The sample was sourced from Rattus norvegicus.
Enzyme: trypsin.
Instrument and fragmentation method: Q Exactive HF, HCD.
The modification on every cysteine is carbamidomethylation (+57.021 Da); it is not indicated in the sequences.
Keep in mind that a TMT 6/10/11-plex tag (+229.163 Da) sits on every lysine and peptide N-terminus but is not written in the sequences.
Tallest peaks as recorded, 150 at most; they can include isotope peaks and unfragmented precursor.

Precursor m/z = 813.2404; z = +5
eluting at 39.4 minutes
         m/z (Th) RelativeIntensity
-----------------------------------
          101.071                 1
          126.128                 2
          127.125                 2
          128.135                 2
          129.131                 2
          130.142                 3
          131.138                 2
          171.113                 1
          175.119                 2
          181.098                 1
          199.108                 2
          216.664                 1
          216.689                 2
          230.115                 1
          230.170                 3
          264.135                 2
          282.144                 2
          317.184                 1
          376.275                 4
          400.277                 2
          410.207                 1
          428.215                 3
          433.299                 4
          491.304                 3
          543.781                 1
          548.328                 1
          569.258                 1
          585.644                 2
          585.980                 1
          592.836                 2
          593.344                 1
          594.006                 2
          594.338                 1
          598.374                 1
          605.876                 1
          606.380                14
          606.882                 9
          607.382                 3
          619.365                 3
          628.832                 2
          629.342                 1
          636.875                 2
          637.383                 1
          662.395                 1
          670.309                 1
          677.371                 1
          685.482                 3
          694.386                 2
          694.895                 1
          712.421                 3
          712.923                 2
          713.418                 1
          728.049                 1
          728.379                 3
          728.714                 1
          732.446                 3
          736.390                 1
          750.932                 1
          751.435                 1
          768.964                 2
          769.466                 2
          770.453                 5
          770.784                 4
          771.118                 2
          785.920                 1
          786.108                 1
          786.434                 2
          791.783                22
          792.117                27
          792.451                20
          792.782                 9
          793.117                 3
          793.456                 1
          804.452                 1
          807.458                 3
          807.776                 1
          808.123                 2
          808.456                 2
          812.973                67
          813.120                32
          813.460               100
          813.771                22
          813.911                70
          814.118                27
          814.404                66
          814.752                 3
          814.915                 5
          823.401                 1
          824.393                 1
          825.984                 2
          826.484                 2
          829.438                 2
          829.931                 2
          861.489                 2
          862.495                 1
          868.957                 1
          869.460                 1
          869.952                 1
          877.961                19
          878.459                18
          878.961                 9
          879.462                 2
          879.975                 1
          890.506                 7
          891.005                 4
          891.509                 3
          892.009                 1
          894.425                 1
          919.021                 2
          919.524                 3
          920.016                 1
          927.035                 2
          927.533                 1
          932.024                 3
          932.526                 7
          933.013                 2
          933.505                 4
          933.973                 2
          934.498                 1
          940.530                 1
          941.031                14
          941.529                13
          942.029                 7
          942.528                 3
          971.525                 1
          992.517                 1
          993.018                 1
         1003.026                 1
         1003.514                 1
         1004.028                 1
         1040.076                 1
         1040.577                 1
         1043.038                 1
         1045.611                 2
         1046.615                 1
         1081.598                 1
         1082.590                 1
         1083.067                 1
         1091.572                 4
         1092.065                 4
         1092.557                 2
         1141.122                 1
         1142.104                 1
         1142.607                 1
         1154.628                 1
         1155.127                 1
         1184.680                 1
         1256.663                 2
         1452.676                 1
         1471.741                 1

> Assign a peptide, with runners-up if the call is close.
  GLPTQQKPDLNETPTTQPSVSDSHLAELQDK	very high, 99%

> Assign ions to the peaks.
immonium Q	101.07
tag reporter	126.13
tag reporter	127.13
tag reporter	128.14
tag reporter	129.13
tag reporter	130.14
tag reporter	131.14
internal PT-CO	171.11
internal PT-H2O	181.10
internal PT	199.11
internal TQ	230.12
cleaved tag	230.17
y1	376.28
b2	400.28
internal PTTQ	428.22
y2	491.30
internal PDLNE	569.26
y14³⁺	585.64
y14³⁺ isotope	585.98
b4	598.37
b7²⁺	606.38
b7²⁺ isotope	606.88
b7²⁺ 2nd isotope	607.38
y3	619.37
internal PDLNET	670.31
b9²⁺	712.42
b9²⁺ isotope	712.92
b9²⁺ 2nd isotope	713.42
y18³⁺	728.05
y18³⁺ isotope	728.38
y18³⁺ 2nd isotope	728.71
y4	732.45
y11²⁺	736.39
b10²⁺	768.96
b10²⁺ isotope	769.47
y12²⁺	785.92
b11²⁺	825.98
b11²⁺ isotope	826.48
y13²⁺	829.44
y5	861.49
y5 isotope	862.50
y14-H2O²⁺	868.96
y14-H2O²⁺ isotope	869.46
y14²⁺	877.96
y14²⁺ isotope	878.46
y14²⁺ 2nd isotope	878.96
y14²⁺ 3rd isotope	879.46
b12²⁺	890.51
b12²⁺ isotope	891.01
b12²⁺ 2nd isotope	891.51
b12²⁺ 3rd isotope	892.01
b13-H2O²⁺	932.02
y6	932.53
b13²⁺	941.03
b13²⁺ isotope	941.53
b13²⁺ 2nd isotope	942.03
b13²⁺ 3rd isotope	942.53
y16²⁺	992.52
y16²⁺ isotope	993.02
b15²⁺	1040.08
b15²⁺ isotope	1040.58
y17²⁺	1043.04
y7	1045.61
y7 isotope	1046.62
b16-H2O²⁺	1081.60
y18²⁺	1091.57
y18²⁺ isotope	1092.07
y18²⁺ 2nd isotope	1092.56
b17²⁺	1154.63
b17²⁺ isotope	1155.13

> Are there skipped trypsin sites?
Missed sites: 0.

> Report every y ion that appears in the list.
y1, y2, y3, y4, y5, y6, y7, y11, y12, y13, y14, y16, y17 and y18.